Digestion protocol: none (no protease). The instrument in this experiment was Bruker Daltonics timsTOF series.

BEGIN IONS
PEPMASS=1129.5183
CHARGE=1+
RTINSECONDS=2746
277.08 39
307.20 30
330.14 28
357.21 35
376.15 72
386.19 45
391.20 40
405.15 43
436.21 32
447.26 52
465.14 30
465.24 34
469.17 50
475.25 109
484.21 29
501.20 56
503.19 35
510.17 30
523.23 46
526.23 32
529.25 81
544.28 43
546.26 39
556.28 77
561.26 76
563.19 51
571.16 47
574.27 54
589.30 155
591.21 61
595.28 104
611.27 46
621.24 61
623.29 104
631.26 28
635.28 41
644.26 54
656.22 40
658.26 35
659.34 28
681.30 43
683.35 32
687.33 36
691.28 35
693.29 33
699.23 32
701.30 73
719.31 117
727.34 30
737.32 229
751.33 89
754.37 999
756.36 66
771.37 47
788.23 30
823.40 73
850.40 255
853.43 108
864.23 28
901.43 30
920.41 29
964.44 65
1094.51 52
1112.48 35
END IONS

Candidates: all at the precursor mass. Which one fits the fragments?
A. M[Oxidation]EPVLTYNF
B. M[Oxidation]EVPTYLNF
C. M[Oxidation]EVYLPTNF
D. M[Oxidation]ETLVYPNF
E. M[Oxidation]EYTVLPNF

M[Oxidation]EVPTYLNF, listed as B.

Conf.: high
Interpreted peaks:
277.08  b2
376.15  b3
475.25  internal-PTYL
546.26  a5
556.28  y4
574.27  b5
589.30  internal-PTYLN
719.31  b6-H2O
737.32  b6
754.37  y6
850.40  b7
853.43  y7
964.44  b8
1112.48  p-NH3